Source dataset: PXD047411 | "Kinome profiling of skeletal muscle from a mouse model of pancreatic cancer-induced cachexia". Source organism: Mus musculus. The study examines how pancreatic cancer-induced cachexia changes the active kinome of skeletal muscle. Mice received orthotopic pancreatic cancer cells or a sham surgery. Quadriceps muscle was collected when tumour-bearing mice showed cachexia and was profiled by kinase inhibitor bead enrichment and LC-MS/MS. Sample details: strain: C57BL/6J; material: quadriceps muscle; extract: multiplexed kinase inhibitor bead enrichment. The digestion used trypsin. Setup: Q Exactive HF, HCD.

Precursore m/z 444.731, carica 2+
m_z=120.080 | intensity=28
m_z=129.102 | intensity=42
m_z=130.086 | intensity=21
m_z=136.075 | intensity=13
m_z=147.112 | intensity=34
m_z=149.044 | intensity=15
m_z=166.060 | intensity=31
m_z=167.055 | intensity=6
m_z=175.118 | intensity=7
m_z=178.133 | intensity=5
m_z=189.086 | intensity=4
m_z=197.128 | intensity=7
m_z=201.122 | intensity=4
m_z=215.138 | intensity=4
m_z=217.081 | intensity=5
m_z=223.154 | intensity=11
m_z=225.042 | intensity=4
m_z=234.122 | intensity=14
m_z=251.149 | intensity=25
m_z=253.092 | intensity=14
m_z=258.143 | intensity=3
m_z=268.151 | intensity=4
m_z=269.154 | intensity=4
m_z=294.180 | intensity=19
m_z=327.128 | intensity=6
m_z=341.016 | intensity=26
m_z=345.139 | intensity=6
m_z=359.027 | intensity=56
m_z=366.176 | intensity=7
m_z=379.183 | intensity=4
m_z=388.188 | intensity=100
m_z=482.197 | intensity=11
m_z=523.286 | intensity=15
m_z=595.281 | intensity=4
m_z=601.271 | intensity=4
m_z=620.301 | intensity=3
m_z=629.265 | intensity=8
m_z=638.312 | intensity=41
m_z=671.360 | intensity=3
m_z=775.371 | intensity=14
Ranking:
- IHDTQFK, very high
Theoretical neutral mass: 887.4501 Da | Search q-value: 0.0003 | Source protein: Titin (Ttn, A2ASS6) | Protein positions: 25266-25272 | Species: Mus musculus | Observed mass: 887.447 Da | Specificity: one end was not made by the enzyme | Stretches of unproven order: T4-Q5
Interpreted peaks: 388.188: y6++, 129.102: y1-H2O, 638.312: y5, 147.112: y1, 120.080: F immonium, 251.149: b2, 130.086: y1-NH3, 294.180: y2, 523.286: y4, 253.092: internal HD, 775.371: y6, 482.197: internal HDTQ, 223.154: a2, 366.176: b3, 345.139: internal DTQ, 327.128: internal DTQ-H2O, 217.081: internal DT, 379.183: y6-H2O++, 189.086: internal DT-CO, 595.281: b5, 620.301: y5-H2O